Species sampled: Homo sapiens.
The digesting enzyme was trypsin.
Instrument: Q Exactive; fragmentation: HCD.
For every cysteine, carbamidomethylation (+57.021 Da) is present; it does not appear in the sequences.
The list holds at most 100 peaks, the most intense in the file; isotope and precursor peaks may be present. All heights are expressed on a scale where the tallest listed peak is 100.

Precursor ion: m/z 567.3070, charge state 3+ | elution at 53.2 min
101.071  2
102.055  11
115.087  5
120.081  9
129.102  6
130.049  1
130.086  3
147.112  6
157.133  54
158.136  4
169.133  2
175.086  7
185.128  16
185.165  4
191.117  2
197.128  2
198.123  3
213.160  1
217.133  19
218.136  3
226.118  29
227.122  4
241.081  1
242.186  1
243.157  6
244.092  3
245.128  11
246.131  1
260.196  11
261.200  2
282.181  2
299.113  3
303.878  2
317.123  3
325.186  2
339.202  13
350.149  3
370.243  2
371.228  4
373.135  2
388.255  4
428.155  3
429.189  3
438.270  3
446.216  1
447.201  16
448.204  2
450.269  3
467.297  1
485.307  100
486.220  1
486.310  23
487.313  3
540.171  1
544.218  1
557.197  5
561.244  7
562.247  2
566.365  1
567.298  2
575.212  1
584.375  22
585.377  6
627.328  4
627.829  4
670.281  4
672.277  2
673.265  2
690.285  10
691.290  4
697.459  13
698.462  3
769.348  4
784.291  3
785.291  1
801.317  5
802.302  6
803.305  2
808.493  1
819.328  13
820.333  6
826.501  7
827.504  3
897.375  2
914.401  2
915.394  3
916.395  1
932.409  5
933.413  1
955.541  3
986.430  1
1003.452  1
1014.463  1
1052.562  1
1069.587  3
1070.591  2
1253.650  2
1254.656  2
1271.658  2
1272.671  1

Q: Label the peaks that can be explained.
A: 147.112 -> y_1, 260.196 -> y_2, 388.255 -> y_3, 485.307 -> y_4, 243.157 -> y_4²⁺, 584.375 -> y_5, 697.459 -> y_6, 826.501 -> y_7, 955.541 -> y_8, 1069.587 -> y_9, 1271.658 -> y_10, 185.128 -> b_2, 282.181 -> b_3, 1003.452 -> b_8, 129.102 -> y_1-H2O, 130.086 -> y_1-NH3, 242.186 -> y_2-H2O, 370.243 -> y_3-H2O, 371.228 -> y_3-NH3, 467.297 -> y_4-H2O, 808.493 -> y_7-H2O, 1052.562 -> y_9-NH3, 1253.650 -> y_10-H2O, 627.328 -> y_10-H2O²⁺, 986.430 -> b_8-NH3, 157.133 -> a_2, 169.133 -> int. VP-CO, 185.165 -> int. IV-CO, 197.128 -> int. VP, 198.123 -> int. PQ-CO, 213.160 -> int. IV, 217.133 -> int. PF-CO, 226.118 -> int. PQ, 244.092 -> int. NE, 245.128 -> int. PF, 317.123 -> int. W[Oxidation]N, 325.186 -> int. VPQ, 339.202 -> int. PQI, 350.149 -> int. FW[Oxidation], 373.135 -> int. NEE, 438.270 -> int. IVPQ, 447.201 -> int. PFW[Oxidation], 486.220 -> int. NEEI, 561.244 -> int. PFW[Oxidation]N, 575.212 -> int. W[Oxidation]NEE, 690.285 -> int. PFW[Oxidation]NE, 819.328 -> int. PFW[Oxidation]NEE, 101.071 -> Q immonium, 102.055 -> E immonium, 120.081 -> F immonium, 158.136 -> a_2+i, 218.136 -> int. PF-CO+i, 227.122 -> int. PQ+i, 246.131 -> int. PF+i, 261.200 -> y_2+i, 448.204 -> int. PFW[Oxidation]+i, 486.310 -> y_4+i, 487.313 -> y_4+2i, 562.247 -> int. PFW[Oxidation]N+i, 585.377 -> y_5+i, 627.829 -> y_10-H2O²⁺+i, 691.290 -> int. PFW[Oxidation]NE+i, 698.462 -> y_6+i, 820.333 -> int. PFW[Oxidation]NEE+i, 827.504 -> y_7+i, 1070.591 -> y_9+i, 1254.656 -> y_10-H2O+i, 1272.671 -> y_10+i

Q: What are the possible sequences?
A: ALPFW[Oxidation]NEEIVPQIK, probability 0.90

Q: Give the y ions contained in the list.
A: y1, y2, y3, y4, y5, y6, y7, y8, y9 and y10.

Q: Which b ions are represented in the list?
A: b2, b3 and b8.

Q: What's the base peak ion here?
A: The peak at m/z 485.307 is assigned to y_4, which represents the last 4 residues (PQIK), charge 1+.